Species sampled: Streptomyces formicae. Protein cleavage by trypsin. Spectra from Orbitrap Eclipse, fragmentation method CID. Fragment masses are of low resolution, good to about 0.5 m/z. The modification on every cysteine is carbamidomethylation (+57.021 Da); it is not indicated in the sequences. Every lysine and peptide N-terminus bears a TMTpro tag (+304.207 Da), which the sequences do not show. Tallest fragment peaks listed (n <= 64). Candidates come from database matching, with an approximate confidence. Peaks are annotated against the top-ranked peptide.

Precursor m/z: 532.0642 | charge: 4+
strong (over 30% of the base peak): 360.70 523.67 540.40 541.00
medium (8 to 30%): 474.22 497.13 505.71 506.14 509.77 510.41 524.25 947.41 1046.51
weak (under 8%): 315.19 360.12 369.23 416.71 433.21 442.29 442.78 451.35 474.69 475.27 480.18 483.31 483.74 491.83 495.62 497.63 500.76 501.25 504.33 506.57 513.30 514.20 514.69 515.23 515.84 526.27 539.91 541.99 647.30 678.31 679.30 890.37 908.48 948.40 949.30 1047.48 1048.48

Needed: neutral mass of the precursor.
Taking the proton mass 1.00728 off the m/z and then multiplying by 4 gives 2124.228 Da.

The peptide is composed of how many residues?
11 residues.

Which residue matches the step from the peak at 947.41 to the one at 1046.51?
The step is 99.10; valine (V) has residue mass 99.07 and matches it.

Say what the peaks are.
{"y4++": 540.40, "b7++": 523.67, "b7": 1046.51, "b6": 947.41, "b6++": 474.22, "b7 M+1": 1047.48, "b6 M+1": 948.40, "y2++": 442.29, "b3": 678.31, "b7-H2O++": 514.69, "y1": 451.35, "b3 M+1": 679.30}

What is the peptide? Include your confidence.
DEEPDGVPVKK [almost certain]

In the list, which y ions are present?
y1, y2 and y4.

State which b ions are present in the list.
b3, b6 and b7.

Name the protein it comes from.
Ribosome hibernation promoting factor (hpf, A0A291Q904), residues 133 to 143.

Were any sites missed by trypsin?
The chain stayed uncut after K10, which makes 1.